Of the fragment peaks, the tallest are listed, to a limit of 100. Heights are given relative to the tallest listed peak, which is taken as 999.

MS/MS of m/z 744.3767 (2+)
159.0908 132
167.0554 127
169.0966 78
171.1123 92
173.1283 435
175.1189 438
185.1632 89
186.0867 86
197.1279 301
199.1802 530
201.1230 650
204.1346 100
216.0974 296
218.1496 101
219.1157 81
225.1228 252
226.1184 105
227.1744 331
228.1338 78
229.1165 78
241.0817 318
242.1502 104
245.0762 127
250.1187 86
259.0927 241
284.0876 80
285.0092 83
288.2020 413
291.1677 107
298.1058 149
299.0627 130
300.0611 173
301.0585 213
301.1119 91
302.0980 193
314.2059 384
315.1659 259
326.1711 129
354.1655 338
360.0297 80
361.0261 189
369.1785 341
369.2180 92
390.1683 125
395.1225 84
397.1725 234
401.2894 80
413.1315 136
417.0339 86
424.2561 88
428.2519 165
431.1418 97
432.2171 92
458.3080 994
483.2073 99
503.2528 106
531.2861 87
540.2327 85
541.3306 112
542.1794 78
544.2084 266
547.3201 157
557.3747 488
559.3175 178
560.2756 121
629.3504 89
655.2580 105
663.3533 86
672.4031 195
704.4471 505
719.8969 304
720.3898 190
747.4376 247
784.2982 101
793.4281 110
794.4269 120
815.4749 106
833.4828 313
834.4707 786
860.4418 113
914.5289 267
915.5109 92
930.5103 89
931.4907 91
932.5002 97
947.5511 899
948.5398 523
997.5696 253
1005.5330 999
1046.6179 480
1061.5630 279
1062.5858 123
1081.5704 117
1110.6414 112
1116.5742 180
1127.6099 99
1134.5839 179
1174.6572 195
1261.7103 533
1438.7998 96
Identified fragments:
* 175.1189 = y1
* 197.1279 = a2
* 225.1228 = b2
* 284.0876 = internal-EGD-18
* 288.2020 = y2
* 302.0980 = internal-EGD
* 326.1711 = a3
* 354.1655 = b3
* 401.2894 = y3
* 431.1418 = internal-EEGD
* 458.3080 = y4
* 483.2073 = b4
* 540.2327 = b5
* 557.3747 = y5
* 655.2580 = b6
* 704.4471 = y6
* 784.2982 = b7
* 815.4749 = y7-18
* 833.4828 = y7
* 930.5103 = y8-18
* 931.4907 = y8-17
* 932.5002 = y8-17 iso1
* 1005.5330 = y9
* 1116.5742 = y10-18
* 1134.5839 = y10
Potential peptides: {"(-17.03)-QLEEGDEFVGLLR": "highly likely"}
Chemical formula: C66H102N16O23; Neutral mass: 1486.739 Da; Order not fixed by the main ion series: Q1-L2
Likely interfering peptide: LISQVISSLTASLR [z=2] - b2 227.1744, b3 314.2059, b5 541.3306, y5 547.3201, y7 747.4376, y8 834.4707, y9 947.5511, y10 1046.6179, y12 1261.7103

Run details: Source organism: Nicotiana benthamiana. Sample details: material: leaf; treatment: biotin labelling; time: 30 min; extract: streptavidin enrichment of biotinylated proteins. Protein cleavage by trypsin. Note that the data were acquired on Q Exactive with HCD fragmentation.